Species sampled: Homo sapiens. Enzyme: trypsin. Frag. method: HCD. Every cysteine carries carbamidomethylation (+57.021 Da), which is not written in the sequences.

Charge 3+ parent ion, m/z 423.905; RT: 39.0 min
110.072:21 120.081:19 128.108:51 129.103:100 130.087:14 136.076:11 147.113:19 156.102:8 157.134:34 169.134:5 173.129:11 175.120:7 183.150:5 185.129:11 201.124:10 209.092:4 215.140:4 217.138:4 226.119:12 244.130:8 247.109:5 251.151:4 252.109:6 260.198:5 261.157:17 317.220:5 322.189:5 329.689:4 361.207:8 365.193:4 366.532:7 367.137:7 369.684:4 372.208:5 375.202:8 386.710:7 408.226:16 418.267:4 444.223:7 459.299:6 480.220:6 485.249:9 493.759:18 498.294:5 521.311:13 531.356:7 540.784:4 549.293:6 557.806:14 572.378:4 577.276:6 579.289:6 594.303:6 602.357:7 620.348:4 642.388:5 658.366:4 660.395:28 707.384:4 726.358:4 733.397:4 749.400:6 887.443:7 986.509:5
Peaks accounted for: 129.103 [y1-H2O] | 128.108 [a1] | 110.072 [imm. H] | 147.113 [y1] | 120.081 [imm. F] | 493.759 [y8(2+)] | 261.157 [y2] | 408.226 [y3] | 557.806 [y9(2+)] | 130.087 [y1-NH3] | 521.311 [y4] | 485.249 [y8-NH3(2+)] | 244.130 [y2-NH3] | 156.102 [b1] | 375.202 [b6(2+)] | 386.710 [y6(2+)] | 444.223 [y7(2+)] | 887.443 [y7] | 367.137 [internal DNH] | 749.400 [b6] | 252.109 [internal NH] | 549.293 [y9-NH3(2+)] | 480.220 [internal DNHL] | 372.208 [y9(3+)] | 498.294 [b4] | 986.509 [y8] | 329.689 [y5(2+)] | 365.193 [internal NHL] | 658.366 [y5] | 251.151 [internal HL]
Peptide candidates:
  [Acetyl]-IKVDNHLFNK | 99%
PTMs: acetylation on the N-terminus | Elemental formula: C58H92N16O16 | Share of listed intensity explained: 62% | Cleavages seen: 9 of 9 | Observed mass: 1268.693 Da | Stretches of unproven order: none